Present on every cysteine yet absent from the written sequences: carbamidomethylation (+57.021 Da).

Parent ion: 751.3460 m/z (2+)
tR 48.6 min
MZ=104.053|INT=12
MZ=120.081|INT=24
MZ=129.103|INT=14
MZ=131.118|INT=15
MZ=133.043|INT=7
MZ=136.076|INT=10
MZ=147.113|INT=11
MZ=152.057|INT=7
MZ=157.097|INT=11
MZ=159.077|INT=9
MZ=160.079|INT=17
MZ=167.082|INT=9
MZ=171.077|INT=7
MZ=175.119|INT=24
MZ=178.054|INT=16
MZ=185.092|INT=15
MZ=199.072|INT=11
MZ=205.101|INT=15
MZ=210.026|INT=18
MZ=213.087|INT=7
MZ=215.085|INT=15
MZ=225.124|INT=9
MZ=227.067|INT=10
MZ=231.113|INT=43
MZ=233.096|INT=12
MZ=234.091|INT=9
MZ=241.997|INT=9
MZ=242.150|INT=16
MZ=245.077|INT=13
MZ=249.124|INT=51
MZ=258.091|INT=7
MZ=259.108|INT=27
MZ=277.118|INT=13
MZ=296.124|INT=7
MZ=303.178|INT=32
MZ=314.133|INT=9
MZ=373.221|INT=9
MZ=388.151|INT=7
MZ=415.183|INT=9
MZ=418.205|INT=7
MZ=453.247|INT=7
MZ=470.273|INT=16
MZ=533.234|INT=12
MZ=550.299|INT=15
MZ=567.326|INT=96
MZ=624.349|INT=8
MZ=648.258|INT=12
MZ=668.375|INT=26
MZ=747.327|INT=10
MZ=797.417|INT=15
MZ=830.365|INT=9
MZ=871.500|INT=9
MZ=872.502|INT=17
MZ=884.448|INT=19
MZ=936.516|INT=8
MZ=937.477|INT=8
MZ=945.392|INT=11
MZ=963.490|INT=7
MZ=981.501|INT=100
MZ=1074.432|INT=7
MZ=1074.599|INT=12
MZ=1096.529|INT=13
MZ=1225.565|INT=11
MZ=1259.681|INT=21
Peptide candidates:
1. EFEDPSETPPPTR (99%)
Formula: C65H96N16O25 | Share of listed intensity explained: 55% | Bonds covered: 10 of 12 | Measured neutral mass: 1500.677 Da
Peaks accounted for: imm(F) at 120.081, internal PS-CO at 157.097, internal PS-H2O at 167.082, y1 at 175.119, internal PS at 185.092, internal DP at 213.087, internal ED-H2O at 227.067, internal ED at 245.077, a2 at 249.124, b2-H2O at 259.108, b2 at 277.118, internal PSE-H2O at 296.124, internal PSE at 314.133, y3 at 373.221, b3-H2O at 388.151, internal PSET at 415.183, y4-NH3 at 453.247, y4 at 470.273, y5-NH3 at 550.299, y5 at 567.326, y6 at 668.375, y7 at 797.417, y8 at 884.448, y9-H2O at 963.490, y9 at 981.501, y10 at 1096.529, y11 at 1225.565

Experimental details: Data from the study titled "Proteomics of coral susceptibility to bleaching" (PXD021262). The study asks how coral proteomes relate to susceptibility to thermal bleaching. Colonies of Montipora capitata were split in half; one half was heated to 30°C to induce bleaching while the other stayed at ambient 25°C, and samples were taken before bleaching and at time points through recovery. Recorded for this sample: organism: Montipora capitata; material: coral tissue and skeletal matrix. Digestion protease: trypsin. For these measurements the instrument was Q Exactive and fragmentation was done by HCD.